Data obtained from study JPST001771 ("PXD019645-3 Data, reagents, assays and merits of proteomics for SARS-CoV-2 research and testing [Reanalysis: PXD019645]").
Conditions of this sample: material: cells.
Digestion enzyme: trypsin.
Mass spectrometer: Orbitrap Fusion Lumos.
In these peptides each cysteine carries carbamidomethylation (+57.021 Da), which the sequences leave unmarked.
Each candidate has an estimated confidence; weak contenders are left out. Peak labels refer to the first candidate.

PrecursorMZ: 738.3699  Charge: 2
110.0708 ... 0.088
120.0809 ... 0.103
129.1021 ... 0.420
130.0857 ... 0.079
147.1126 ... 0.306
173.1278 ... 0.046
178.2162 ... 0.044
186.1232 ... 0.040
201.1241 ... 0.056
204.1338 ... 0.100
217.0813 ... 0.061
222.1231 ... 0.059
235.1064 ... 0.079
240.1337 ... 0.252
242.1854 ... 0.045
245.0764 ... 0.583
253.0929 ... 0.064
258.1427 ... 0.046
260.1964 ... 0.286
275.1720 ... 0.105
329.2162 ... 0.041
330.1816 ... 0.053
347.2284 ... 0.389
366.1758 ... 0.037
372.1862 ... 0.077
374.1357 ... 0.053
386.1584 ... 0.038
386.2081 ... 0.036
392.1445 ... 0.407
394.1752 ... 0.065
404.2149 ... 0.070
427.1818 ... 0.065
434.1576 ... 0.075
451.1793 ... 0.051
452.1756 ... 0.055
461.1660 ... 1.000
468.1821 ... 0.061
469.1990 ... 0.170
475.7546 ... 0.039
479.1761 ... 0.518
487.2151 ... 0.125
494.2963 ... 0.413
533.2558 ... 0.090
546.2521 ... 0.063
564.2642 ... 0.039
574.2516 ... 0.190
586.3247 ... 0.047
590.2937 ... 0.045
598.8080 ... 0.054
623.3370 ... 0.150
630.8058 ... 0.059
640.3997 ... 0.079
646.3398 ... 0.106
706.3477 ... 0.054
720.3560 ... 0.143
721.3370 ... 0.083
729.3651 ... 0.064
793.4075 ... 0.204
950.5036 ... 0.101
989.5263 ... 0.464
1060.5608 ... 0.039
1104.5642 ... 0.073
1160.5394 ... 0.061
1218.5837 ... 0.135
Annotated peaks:
mz,ion
120.0809,Imm-F
129.1021,y1-H2O
130.0857,y1-NH3
147.1126,y1
186.1232,y2-H2O
204.1338,y2
240.1337,b2-H2O
258.1427,b2
275.1720,y3
372.1862,b3
386.2081,y4-H2O
404.2149,y4
469.1990,b4-H2O
487.2151,b4
533.2558,y5
586.3247,int(PVFLE)
646.3398,y6
729.3651,precursor-H2O++
793.4075,y7
989.5263,y9
1104.5642,y10
1218.5837,y11
What it could be:
* EKNDPVFLEEAGK (0.99)
Modifications: none; Error: -3.5 ppm; Explained intensity: 34%; Neutral mass: 1474.725 Da